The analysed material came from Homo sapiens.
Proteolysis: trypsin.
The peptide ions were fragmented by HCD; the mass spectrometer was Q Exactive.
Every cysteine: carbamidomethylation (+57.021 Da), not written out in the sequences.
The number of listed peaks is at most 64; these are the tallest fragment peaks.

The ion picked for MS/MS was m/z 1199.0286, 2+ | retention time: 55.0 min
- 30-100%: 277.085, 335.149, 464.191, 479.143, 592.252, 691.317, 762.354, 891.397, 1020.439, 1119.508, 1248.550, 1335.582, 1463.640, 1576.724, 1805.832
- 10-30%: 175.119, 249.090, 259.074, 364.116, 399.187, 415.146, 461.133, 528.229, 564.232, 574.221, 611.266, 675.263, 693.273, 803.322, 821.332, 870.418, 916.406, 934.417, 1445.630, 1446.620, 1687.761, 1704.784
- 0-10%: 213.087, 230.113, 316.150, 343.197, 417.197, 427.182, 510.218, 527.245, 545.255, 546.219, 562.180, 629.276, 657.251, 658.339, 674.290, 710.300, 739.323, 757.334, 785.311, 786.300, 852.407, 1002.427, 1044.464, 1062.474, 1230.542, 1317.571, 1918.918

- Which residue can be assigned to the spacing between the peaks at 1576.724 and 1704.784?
  The residue matching the gap of 128.060 is glutamine (Q), residue mass 128.059.

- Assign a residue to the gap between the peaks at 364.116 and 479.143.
  The spacing comes out at 115.027. That corresponds to aspartate (D), residue mass 115.027.

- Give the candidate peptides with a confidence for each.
  - M[Oxidation]ESDLTQLQSEVEEAVQECR 98%

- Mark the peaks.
  1335.582 is y11, 592.252 is y4, 479.143 is b4, 1463.640 is y12, 1020.439 is y8, 762.354 is y6, 1576.724 is y13, 1119.508 is y9, 277.085 is b2, 691.317 is y5, 891.397 is y7, 335.149 is y2, 464.191 is y3, 1248.550 is y10, 1446.620 is y12-NH3, 1704.784 is y14, 675.263 is b6-H2O, 934.417 is b8, 821.332 is b7, 693.273 is b6, 803.322 is b7-H2O, 364.116 is b3, 175.119 is y1, 528.229 is b5-CH4SO, 461.133 is b4-H2O, 916.406 is b8-H2O, 259.074 is b2-H2O, 1445.630 is y12-H2O, 249.090 is a2, 870.418 is b8-CH4SO, 1687.761 is y14-NH3, 415.146 is b4-CH4SO, 574.221 is b5-H2O, 230.113 is int. TQ, 629.276 is b6-CH4SO, 757.334 is b7-CH4SO, 417.197 is int. SDLT, 343.197 is int. LTQ, 1062.474 is b9, 213.087 is b2-CH4SO, 316.150 is int. SDL, 1002.427 is y8-H2O, 1317.571 is y11-H2O, 1230.542 is y10-H2O, 674.290 is y5-NH3, 1044.464 is b9-H2O, 1918.918 is y16

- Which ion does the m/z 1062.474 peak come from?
  What appears at m/z 1062.474 is b9, namely the first 9 residues (MESDLTQLQ), charge 1+.

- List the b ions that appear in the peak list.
  b2, b3, b4, b6, b7, b8 and b9.

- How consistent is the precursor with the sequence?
  Calc. m/z 1199.0309, error -1.9 ppm.